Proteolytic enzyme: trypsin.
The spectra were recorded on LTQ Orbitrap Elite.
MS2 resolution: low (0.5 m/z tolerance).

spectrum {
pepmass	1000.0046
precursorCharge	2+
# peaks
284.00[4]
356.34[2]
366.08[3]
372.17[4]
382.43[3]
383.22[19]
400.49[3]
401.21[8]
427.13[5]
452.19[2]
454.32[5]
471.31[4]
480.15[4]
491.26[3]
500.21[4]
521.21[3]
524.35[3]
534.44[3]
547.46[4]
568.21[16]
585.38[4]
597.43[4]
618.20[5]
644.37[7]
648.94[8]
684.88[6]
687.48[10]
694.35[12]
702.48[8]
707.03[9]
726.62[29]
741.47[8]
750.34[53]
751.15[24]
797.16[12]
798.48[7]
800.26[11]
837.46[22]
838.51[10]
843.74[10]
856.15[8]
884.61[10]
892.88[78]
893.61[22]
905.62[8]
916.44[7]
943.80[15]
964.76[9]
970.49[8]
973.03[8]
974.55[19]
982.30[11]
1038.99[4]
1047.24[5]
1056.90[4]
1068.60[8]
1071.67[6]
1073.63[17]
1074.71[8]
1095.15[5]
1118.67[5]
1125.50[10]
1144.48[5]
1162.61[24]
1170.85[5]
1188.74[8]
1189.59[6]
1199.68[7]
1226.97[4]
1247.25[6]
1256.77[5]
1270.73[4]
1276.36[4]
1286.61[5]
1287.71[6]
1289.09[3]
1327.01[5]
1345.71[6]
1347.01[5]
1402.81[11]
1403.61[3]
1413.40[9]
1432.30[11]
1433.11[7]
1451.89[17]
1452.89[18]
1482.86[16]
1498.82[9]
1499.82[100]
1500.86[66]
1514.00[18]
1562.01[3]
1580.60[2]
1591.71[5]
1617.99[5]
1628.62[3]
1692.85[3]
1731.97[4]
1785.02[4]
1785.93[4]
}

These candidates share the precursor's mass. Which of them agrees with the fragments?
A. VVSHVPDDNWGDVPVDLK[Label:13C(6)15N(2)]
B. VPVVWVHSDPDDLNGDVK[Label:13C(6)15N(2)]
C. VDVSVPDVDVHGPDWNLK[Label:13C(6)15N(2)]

C
Ion types: b and y; matched: 2 for A, 2 for B and 21 for C.

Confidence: 99%
Assigned peaks: 1499.82 y(13); 892.88 y(16)^2; 1500.86 y(13)+i; 750.34 y(13)^2; 1162.61 b(11); 837.46 y(7); 974.55 y(8); 383.22 b(4)-H2O; 1073.63 y(9); 1482.86 y(13)-NH3; 694.35 b(7)-H2O; 1402.81 y(12); 843.74 y(15)^2; 838.51 y(7)+i; 1188.74 y(10); 401.21 b(4); 1074.71 y(9)+i; 644.37 y(11)^2; 1189.59 y(10)+i; 1287.71 y(11); 597.43 b(6); 1731.97 b(16); 1785.02 y(16); 1270.73 y(11)-NH3; 500.21 b(5); 1785.93 y(16)+i; 382.43 y(3)